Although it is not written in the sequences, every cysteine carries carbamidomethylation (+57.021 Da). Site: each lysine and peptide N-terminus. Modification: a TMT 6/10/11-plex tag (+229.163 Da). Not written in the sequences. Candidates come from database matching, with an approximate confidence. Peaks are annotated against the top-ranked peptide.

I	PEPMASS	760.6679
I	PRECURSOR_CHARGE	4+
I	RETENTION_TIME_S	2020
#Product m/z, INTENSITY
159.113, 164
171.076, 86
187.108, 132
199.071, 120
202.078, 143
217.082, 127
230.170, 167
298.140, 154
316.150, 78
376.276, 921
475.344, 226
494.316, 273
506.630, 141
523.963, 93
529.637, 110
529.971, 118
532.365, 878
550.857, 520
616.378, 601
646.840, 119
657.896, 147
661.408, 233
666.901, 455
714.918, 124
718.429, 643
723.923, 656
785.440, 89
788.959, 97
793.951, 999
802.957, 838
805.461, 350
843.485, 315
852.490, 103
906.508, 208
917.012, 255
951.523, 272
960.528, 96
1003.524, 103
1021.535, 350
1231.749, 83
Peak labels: 376.276 (y1 +K), 475.344 (y2 +V), 532.365 (y3 +G), 661.408 (y4 +E), 718.429 (y5 +G), 805.461 (y6 +S), 906.508 (y7 +T), 1021.535 (y8 +D), 494.316 (b5++), 550.857 (b6++ +I), 1231.749 (b7 +M), 616.378 (b7++), 666.901 (b8++ +T), 723.923 (b9++ +N), 802.957 (b11++ +AS), 852.490 (b12++ +V), 917.012 (b13++ +E), 960.528 (b14++ +S), 1003.524 (y8-H2O), 657.896 (b8-H2O++), 714.918 (b9-H2O++), 793.951 (b11-H2O++), 843.485 (b12-H2O++), 951.523 (b14-H2O++), 159.113 (internal-SV-CO), 187.108 (internal-SV), 199.071 (internal-ES-H2O), 217.082 (internal-ES), 298.140 (internal-SVE-H2O), 316.150 (internal-SVE), 230.170 (whole tag)
Proposed sequence: KTGIEIMTNASVESVDTSGEGVK, very strong
Modified residues: only the fixed ones
Formula: C121[13C]12H226N29[15N]3O45S
Theoretical neutral mass: 3038.6414 Da
Precursor mass error: +0.4 ppm
Bond coverage: 17 of 22
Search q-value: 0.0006
Protein match: Dihydrolipoyl dehydrogenase (lpdA, A0A411DMB2)
Residues: 224-246
Neutral mass: 3038.642 Da
Stretches of unproven order: K1-E5, A10-S11

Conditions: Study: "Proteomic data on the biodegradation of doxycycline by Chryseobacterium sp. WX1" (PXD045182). Biological source: Chryseobacterium sp. P567. Conditions of this sample: strain: WX1; material: cells; time: 24 h; medium: doxycycline degradation medium. Digestion: trypsin. Acquisition: HCD on Orbitrap Exploris 480.